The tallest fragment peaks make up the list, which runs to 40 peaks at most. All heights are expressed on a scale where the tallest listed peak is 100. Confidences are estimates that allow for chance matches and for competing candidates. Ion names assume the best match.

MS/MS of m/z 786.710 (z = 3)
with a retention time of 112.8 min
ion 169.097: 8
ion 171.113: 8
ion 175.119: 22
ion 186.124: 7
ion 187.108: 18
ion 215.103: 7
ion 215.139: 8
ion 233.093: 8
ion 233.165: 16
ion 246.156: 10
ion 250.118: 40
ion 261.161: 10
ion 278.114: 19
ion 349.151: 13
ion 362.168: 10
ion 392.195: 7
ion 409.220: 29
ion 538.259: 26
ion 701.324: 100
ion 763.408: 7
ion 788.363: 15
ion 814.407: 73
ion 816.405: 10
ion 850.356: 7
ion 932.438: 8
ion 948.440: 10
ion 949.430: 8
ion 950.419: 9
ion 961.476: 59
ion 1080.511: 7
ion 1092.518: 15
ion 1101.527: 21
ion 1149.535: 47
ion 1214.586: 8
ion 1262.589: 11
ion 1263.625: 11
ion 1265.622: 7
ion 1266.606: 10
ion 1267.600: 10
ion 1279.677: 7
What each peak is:
175.119  y1
246.156  y2
409.220  y3
538.259  y4
701.324  y5
814.407  y6
961.476  y7
1092.518  y8
1149.535  y9
278.114  b2
349.151  b3
850.356  b7
949.430  b8
1266.606  b11
392.195  y3-NH3
250.118  a2
171.113  int LG
187.108  int DV-CO
215.103  int DV
233.165  int FL-CO
261.161  int FL
362.168  int DVF
1267.600  b11 isotope
Candidates, best first:
1. NYAEAK[Carboxymethyl]DVFLGMFLYEYAR, probability 70%
Precursor neutral mass: 2357.108 Da

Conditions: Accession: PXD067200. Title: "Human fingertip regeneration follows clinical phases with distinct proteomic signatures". The sample was prepared from Homo sapiens. Sample conditions: material: wound fluid; clinical group: fingertip amputation wound; treatment: silicone finger cap. Proteolytic enzyme: trypsin. The instrument in this experiment was Q Exactive HF.